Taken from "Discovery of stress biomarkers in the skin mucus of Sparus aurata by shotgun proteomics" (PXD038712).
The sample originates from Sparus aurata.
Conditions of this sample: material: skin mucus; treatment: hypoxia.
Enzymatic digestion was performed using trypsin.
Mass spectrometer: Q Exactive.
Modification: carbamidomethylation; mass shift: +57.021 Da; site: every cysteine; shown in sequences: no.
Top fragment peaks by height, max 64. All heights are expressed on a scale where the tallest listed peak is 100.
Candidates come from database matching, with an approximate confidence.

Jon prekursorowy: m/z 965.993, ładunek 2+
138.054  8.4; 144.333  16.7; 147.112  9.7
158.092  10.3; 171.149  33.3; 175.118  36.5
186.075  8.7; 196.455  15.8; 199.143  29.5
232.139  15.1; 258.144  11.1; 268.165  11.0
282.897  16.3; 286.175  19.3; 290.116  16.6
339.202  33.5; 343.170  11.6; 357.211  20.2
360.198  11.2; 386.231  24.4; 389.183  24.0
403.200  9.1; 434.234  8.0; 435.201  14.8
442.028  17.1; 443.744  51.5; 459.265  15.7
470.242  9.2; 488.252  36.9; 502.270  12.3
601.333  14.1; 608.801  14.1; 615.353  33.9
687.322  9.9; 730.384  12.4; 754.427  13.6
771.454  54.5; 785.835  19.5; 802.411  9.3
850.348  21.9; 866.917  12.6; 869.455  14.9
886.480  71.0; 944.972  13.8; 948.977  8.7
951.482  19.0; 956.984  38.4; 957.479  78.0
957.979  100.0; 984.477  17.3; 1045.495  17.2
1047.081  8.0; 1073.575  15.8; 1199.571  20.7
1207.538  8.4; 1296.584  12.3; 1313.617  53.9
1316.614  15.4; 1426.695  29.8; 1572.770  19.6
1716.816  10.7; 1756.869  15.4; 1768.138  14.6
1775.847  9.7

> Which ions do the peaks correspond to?
175.118 (y1); 232.139 (y2); 360.198 (y3); 459.265 (y4); 615.353 (y6); 771.454 (y7); 886.480 (y8); 608.801 (y11²⁺); 866.917 (y16²⁺); 199.143 (b2); 286.175 (b3); 357.211 (b4); 488.252 (b5); 601.333 (b6); 802.411 (b8); 1045.495 (b10); 1316.614 (b12); 687.322 (b13²⁺); 1756.869 (b17); 158.092 (y1-NH3); 343.170 (y3-NH3); 754.427 (y7-NH3); 869.455 (y8-NH3); 984.477 (y9-NH3); 1199.571 (y11-NH3); 1313.617 (y12-NH3); 1426.695 (y13-NH3); 268.165 (b3-H2O); 339.202 (b4-H2O); 470.242 (b5-H2O); 171.149 (a2); 956.984 (precursor-H2O²⁺); 957.479 (precursor-NH3²⁺); 258.144 (VSA internal); 290.116 (SAM internal); 389.183 (VSAM internal); 403.200 (SAMI internal); 957.979 (precursor-NH3²⁺+i)

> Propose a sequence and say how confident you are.
VVSAMINSQDDRGVVQGR (0.99)

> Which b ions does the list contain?
b2, b3, b4, b5, b6, b8, b10, b12, b13 and b17.

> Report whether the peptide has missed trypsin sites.
missed=1; after R12.

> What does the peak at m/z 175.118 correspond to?
The signal at m/z 175.118 is annotated y1: the last residue (R), charge 1+.